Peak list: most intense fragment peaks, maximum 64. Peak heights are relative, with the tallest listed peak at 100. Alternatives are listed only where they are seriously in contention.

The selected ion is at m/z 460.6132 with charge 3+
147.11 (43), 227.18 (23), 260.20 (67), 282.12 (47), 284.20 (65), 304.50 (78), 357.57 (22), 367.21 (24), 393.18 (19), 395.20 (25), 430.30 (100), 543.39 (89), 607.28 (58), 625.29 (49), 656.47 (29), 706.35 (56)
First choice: SGHLETVILGLLK, probability 99%
PTMs: none
Backbone bonds with an ion: 8 of 12
Interpreted peaks: {"147.11": "y1", "227.18": "internal IL", "260.20": "y2", "282.12": "b3", "284.20": "internal ILG", "367.21": "a4", "395.20": "b4", "430.30": "y4", "543.39": "y5", "607.28": "b6-H2O", "625.29": "b6", "656.47": "y6", "706.35": "b7-H2O"}

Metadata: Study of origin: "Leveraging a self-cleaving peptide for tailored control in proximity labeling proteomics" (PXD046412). The sample originates from Homo sapiens. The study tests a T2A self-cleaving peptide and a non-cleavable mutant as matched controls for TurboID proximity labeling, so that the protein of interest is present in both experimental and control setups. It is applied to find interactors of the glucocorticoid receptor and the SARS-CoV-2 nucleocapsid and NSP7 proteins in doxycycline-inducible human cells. Recorded for this sample: material: cells; extract: streptavidin pull-down of biotinylated proteins. Digestion protease: trypsin. The measurements were made on Q Exactive HF. The peak lists were processed by MaxQuant, which moves fragments of known charge to their 1+ m/z.